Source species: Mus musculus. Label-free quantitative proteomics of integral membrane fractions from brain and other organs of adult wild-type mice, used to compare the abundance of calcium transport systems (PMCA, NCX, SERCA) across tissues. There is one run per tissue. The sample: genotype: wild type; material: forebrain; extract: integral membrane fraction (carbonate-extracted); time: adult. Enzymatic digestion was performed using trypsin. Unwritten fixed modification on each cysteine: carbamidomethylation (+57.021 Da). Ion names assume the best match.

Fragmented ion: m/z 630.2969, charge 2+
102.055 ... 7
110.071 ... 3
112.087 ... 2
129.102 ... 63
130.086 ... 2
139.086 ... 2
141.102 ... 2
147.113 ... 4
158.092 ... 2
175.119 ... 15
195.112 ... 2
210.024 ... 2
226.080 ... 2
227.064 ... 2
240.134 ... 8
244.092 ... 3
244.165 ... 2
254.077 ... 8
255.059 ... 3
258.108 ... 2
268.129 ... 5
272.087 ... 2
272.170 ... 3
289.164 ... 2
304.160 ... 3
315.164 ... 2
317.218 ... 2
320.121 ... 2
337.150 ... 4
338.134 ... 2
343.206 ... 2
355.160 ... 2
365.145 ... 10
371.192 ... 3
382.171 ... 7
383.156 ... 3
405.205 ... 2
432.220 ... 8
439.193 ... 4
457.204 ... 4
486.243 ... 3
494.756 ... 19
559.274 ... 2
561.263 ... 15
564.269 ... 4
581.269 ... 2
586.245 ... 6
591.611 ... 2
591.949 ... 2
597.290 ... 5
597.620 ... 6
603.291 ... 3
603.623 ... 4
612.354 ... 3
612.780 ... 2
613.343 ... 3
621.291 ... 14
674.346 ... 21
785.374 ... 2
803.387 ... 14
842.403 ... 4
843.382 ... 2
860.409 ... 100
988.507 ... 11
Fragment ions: [(175.119, "y1 +R"), (304.160, "y2 +E"), (432.220, "y3 +Q"), (561.263, "y4 +E"), (674.346, "y5 +I"), (803.387, "y6 +E"), (860.409, "y7 +G"), (988.507, "y8 +K"), (494.756, "y8^2+"), (559.274, "y9^2+ +E"), (272.087, "b2 +[Formyl]-NE"), (457.204, "b4 +KG"), (586.245, "b5 +E"), (158.092, "y1-NH3"), (785.374, "y6-H2O"), (842.403, "y7-H2O"), (843.382, "y7-NH3"), (486.243, "y8-NH3^2+"), (254.077, "b2-H2O"), (255.059, "b2-NH3"), (382.171, "b3-H2O"), (383.156, "b3-NH3"), (439.193, "b4-H2O"), (244.092, "a2"), (621.291, "parent-H2O^2+"), (258.108, "internal EQ"), (315.164, "internal EKG"), (371.192, "internal IEQ"), (102.055, "immonium E"), (112.087, "immonium R-NH3")]
Peptide call: [Formyl]-NEKGEIEQER
Posterior probability: 90%
Modifications: formylation on the N-terminus
Molecular formula: C50H82N16O22
Mass error: +0.2 ppm
Bonds covered: 9 of 9
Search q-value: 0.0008
Neutral mass: 1258.579 Da